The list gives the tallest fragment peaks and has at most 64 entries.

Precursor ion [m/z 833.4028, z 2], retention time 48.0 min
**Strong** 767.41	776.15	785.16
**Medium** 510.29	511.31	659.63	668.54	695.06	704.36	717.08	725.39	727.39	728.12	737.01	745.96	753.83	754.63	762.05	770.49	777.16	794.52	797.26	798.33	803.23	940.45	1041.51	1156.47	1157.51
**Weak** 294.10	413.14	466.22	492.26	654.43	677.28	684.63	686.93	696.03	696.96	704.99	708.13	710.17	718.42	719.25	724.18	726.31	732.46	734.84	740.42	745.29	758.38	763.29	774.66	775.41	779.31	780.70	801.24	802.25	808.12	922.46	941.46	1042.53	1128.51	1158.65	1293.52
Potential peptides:
#1 DYYQRSLTEHRTP (confidence 99%)
Molecular formula: C72H108N22O24
Monoisotopic mass: 1664.7907 Da
Precursor error: +0.2 ppm
Share of listed intensity explained: 38%
Species: Schizosaccharomyces pombe
Annotation: y12 2+ or b12 2+ 776.15, b9 1156.47, y4 510.29, b11 2+ 725.39, b9 13C 1157.51, y8 940.45, y4 13C 511.31, a9 1128.51, y4-H2O 492.26, b5-H2O 708.13, y6 740.42, b10 1293.52, y8 13C 941.46, y8-H2O 922.46

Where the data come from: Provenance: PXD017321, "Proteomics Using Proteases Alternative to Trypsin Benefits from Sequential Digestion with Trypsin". Organism: Schizosaccharomyces pombe OY26. The study compares proteases alternative to trypsin (elastase, AspN, GluC, chymotrypsin, proteinase K), alone or in sequential digestion with trypsin, for protein identification and sequence coverage in fission yeast whole cell lysates. The runs deposited here are replicate digests of one lysate with AspN or GluC. Sample conditions: strain: oy26; material: whole cell lysate; extract: in-gel digest with AspN. Cleavage enzyme: Asp-N. The instrument in this experiment was LTQ Orbitrap Elite; ions were fragmented by CID. Expect fragment mass errors of up to 0.5 m/z.